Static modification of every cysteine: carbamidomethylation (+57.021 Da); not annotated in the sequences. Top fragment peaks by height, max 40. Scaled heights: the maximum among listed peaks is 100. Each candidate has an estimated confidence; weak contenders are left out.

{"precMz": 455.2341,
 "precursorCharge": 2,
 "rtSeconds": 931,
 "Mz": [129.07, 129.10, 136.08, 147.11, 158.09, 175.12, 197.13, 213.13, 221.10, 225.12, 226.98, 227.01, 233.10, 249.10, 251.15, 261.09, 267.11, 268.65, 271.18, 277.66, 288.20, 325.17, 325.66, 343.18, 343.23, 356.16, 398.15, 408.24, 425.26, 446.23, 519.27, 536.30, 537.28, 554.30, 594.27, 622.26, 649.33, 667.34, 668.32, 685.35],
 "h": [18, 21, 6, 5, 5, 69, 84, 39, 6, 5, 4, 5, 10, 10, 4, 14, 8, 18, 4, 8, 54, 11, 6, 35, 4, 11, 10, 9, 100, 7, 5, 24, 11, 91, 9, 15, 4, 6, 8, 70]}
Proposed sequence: [Glu->pyro-Glu]-EIMEHIR, 0.75
Precursor neutral mass: 908.454 Da
Assigned peaks: 425.26 y_3+, 554.30 y_4+, 197.13 a_2+, 685.35 y_5+, 175.12 y_1+, 288.20 y_2+, 343.18 y_5++, 536.30 y_4-H2O+, 268.65 y_4-H2O++, 622.26 b_5+, 261.09 internal ME, 356.16 b_3+, 249.10 internal EH-H2O, 398.15 internal MEH, 233.10 internal ME-CO, 408.24 y_3-NH3+, 594.27 a_5+, 668.32 y_5-NH3+, 267.11 internal EH, 277.66 y_4++, 446.23 prec-H2O++, 667.34 y_5-H2O+, 158.09 y_1-NH3+, 225.12 b_2+, 271.18 y_2-NH3+, 251.15 internal HI

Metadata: The analysed material came from Homo sapiens. Digested with trypsin. Spectra were recorded on Orbitrap Exploris 480 using HCD fragmentation.